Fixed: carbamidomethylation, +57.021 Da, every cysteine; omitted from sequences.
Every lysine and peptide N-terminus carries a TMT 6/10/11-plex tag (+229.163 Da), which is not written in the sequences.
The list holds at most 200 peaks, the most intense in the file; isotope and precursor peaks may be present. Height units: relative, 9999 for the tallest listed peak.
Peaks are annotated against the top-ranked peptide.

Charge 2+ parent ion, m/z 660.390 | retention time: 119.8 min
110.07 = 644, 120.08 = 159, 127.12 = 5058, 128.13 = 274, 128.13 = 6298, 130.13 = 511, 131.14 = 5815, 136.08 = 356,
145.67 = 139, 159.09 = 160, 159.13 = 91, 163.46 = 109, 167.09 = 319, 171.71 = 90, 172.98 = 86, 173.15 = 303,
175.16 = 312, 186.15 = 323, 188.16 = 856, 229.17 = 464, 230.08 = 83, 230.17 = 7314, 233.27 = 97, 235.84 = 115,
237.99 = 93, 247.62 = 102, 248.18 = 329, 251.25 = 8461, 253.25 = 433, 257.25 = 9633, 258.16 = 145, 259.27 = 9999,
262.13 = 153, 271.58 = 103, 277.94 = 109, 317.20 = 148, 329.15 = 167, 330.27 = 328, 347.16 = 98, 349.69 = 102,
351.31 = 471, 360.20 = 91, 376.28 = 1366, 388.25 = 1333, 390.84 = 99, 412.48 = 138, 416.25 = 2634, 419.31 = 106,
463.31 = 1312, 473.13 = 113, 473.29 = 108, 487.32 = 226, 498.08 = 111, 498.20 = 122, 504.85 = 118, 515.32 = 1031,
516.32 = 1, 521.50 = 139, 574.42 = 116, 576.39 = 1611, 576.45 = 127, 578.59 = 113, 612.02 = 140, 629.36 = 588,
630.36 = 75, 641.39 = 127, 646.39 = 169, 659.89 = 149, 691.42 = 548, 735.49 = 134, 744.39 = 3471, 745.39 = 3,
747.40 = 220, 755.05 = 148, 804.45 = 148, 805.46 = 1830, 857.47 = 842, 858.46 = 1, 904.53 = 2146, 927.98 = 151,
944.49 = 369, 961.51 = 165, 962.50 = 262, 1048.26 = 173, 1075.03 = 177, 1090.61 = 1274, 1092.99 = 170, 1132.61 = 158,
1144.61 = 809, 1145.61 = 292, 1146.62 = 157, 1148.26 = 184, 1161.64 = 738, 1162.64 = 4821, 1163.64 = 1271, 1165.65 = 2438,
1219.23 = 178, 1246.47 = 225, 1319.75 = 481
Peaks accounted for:
* 376.28 = y1
* 463.31 = y2
* 576.39 = y3
* 691.42 = y4
* 805.46 = y5
* 904.53 = y6
* 416.25 = b1
* 515.32 = b2
* 629.36 = b3
* 744.39 = b4
* 857.47 = b5
* 944.49 = b6
* 388.25 = a1
* 487.32 = a2
* 329.15 = int VND
* 159.09 = Imm-W
* 230.17 = cleaved tag
* 127.12 = reporter
* 128.13 = reporter
* 128.13 = reporter
* 130.13 = reporter
* 131.14 = reporter
* 516.32 = b2 isotope
* 630.36 = b3 isotope
* 745.39 = b4 isotope
Peptide matches:
1) WVNDLSK	99%
Chemical formula: C55[13C]8H100N12[15N]2O16
Calculated monoisotopic mass: 1318.7651 Da
Share of listed intensity explained: 46%

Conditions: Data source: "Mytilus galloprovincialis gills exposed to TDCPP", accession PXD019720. Source species: Mytilus galloprovincialis. Recorded for this sample: run type: fraction series; material: gills; mixed conditions: control, solvent control (acetone) and TDCPP 10 µg/L at 7 and 28 days; extract: high pH reversed-phase peptide fraction; fraction: fraction 6. Peptides were generated by digestion with trypsin. Analysis was carried out on LTQ Orbitrap Elite.